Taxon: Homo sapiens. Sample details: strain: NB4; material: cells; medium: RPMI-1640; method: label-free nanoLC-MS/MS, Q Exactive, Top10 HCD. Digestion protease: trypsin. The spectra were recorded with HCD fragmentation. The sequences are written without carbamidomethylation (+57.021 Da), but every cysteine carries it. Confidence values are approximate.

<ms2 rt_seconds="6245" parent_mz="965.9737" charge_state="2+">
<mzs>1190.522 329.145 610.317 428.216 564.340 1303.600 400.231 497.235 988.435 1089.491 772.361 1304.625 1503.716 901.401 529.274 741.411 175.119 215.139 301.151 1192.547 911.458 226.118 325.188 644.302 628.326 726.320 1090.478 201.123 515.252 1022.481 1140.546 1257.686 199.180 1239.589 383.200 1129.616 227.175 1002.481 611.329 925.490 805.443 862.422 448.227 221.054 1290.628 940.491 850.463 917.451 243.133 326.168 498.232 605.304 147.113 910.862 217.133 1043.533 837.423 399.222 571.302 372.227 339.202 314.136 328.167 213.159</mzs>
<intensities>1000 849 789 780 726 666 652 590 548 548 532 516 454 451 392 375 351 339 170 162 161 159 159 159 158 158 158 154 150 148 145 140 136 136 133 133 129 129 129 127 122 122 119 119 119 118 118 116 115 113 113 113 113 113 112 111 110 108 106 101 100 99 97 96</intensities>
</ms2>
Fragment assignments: {"175.119": "y1", "199.180": "int. LL-CO", "201.123": "int. SL", "213.159": "int. LV", "215.139": "int. LT", "226.118": "int. PQ", "227.175": "int. LL", "301.151": "a3", "329.145": "b3", "383.200": "y3-NH3", "400.231": "y3", "428.216": "b4", "497.235": "b5-H2O", "515.252": "b5", "529.274": "y4", "610.317": "b6-H2O", "628.326": "b6", "644.302": "y5", "741.411": "b7", "772.361": "y7", "901.401": "y8", "925.490": "b9-H2O", "988.435": "y9", "1089.491": "y10", "1190.522": "y11", "1303.600": "y12", "1503.716": "y14"}
Sequence: (carb)-DGLVSLLTTSEGADEPQR
ID confidence: 0.99
Mods: carbamylation on the N-terminus
Chemical formula: C79H131N23O33
Calculated monoisotopic mass: 1929.9280 Da
Precursor error: +2.5 ppm
Bond coverage: 13 of 17
Protein match: Galactokinase (GALK1, P51570)
Location: 70-87
Organism: Homo sapiens
Measured neutral mass: 1929.933 Da
Order not fixed by the main ion series: D1-L3, G12-A13, P16-Q17